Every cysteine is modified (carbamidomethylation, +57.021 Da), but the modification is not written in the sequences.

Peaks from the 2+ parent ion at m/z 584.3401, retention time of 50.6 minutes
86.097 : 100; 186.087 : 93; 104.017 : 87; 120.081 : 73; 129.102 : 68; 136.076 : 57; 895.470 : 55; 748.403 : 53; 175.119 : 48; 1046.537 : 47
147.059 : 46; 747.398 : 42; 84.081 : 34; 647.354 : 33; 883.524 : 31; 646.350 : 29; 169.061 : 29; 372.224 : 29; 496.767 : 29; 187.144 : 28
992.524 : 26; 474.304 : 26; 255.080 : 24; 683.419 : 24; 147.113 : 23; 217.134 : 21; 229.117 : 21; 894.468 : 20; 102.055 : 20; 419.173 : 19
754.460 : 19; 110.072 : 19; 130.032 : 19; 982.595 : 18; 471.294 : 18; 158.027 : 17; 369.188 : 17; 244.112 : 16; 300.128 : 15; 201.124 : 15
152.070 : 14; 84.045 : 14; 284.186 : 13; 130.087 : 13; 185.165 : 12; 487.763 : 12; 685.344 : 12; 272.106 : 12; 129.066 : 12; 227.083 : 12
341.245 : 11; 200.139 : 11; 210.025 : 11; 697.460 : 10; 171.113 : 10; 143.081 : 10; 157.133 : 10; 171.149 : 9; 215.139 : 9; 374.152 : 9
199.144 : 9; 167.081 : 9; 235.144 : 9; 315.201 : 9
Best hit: GQVGELIVGPAK
Certainty: almost certain, 99%
PTMs: none
Formula: C52H90N14O16
Error: -0.2 ppm
Bond coverage: 7 of 11
From protein: cGMP-dependent protein kinase (Esi_0090_0003, D8LTW0)
Location: 59-70
Species: Ectocarpus siliculosus
Observed mass: 1166.666 Da
Stretches of unproven order: G1-Q2, G4-E5, P10-A11
Ions assigned: y1 147.113, y3 315.201, y4 372.224, y5 471.294, y7 697.460, y9 883.524, y10 982.595, b2 186.087, y1-H2O 129.102, y1-NH3 130.087, y2-H2O 200.139, y2-NH3 201.124, b2-NH3 169.061, immonium E-H2O 84.045, immonium K-NH3 84.081, immonium L/I 86.097, immonium E 102.055

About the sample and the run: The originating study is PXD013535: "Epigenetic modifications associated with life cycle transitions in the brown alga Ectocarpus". Source organism: Ectocarpus siliculosus. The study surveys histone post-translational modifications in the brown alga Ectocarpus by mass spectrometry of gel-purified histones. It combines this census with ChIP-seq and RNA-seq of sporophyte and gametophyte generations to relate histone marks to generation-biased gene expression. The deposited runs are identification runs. Experimental condition: strain: Ec32; material: histones from isolated nuclei; extract: acid-extracted histones, SDS-PAGE gel band, protease digest. Cleavage enzyme: trypsin. Data were collected with HCD fragmentation on Q Exactive HF-X.